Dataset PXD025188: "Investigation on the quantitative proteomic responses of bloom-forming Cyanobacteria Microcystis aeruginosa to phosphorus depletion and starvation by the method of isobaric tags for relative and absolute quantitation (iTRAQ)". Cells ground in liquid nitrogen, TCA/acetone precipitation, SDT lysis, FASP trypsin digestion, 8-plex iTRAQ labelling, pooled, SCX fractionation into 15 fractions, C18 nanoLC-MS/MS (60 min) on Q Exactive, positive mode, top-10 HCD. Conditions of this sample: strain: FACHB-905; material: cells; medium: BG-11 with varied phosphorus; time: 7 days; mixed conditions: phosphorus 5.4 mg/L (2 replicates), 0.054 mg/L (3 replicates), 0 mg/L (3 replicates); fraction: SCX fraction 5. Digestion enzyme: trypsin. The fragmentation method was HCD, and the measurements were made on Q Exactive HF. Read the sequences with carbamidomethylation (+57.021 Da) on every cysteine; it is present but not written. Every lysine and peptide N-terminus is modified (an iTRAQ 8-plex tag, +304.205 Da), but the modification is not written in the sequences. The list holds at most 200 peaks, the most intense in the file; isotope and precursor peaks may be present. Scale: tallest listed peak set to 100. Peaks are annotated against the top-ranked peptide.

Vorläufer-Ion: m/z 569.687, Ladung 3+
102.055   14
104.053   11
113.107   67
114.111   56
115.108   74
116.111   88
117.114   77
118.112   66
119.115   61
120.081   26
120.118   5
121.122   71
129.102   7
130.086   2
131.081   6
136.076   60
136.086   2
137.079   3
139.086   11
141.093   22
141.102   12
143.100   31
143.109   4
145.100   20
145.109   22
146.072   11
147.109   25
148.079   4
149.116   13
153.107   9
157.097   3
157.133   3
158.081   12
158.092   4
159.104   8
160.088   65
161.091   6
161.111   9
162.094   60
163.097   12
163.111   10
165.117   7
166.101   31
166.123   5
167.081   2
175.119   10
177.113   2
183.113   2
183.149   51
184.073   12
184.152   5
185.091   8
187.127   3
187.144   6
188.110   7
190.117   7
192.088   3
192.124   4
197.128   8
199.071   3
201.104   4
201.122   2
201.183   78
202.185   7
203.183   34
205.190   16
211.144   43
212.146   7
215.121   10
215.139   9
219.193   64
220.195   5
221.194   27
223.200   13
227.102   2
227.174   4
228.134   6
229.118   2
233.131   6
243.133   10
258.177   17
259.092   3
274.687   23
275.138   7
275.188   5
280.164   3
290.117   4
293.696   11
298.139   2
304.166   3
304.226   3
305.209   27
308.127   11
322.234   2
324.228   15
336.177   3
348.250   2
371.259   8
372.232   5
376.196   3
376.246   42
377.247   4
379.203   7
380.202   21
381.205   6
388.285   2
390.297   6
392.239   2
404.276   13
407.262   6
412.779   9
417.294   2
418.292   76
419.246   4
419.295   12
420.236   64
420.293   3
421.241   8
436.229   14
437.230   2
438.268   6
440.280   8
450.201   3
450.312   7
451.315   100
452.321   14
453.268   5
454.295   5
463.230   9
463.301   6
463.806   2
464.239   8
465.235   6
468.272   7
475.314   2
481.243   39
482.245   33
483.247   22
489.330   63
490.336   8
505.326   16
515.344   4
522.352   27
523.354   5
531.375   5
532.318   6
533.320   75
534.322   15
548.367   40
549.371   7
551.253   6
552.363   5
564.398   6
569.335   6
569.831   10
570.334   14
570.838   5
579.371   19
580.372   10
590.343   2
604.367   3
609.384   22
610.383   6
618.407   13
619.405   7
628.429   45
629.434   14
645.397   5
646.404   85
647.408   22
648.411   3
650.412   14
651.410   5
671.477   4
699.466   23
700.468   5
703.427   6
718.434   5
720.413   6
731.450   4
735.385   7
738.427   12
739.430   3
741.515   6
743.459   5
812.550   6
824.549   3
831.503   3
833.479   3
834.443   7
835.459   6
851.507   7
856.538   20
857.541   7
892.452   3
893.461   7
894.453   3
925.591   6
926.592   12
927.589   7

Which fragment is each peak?
y1 +K (451.315), y2 +A (522.352), y3 +S (609.384), y4 +E (738.427), y5 +L (851.507), b1 +D (420.236), b2 +L (533.320), b3 +I (646.404), b4 +P (743.459), b5 +L (856.538), y4-H2O (720.413), a1 (392.239), a2 (505.326), a3 (618.407), internal-LIP (324.228), internal-PLLE (453.268), Imm-E (102.055), cleaved tag (305.209), reporter (113.107), reporter (114.111), reporter (115.108), reporter (116.111), reporter (117.114), reporter (118.112), reporter (119.115), reporter (120.118), reporter (121.122), b1 M+1 (421.241), y1 M+1 (452.321), y2 M+1 (523.354), b2 M+1 (534.322), y3 M+1 (610.383), a3 M+1 (619.405), b3 M+1 (647.408), b3 M+2 (648.411), y4 M+1 (739.430), b5 M+1 (857.541)

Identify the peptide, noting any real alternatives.
DLIPLLESAK - 0.99

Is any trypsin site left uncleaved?
Count: 0.

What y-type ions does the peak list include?
y1, y2, y3, y4 and y5.

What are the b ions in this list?
b1, b2, b3, b4 and b5.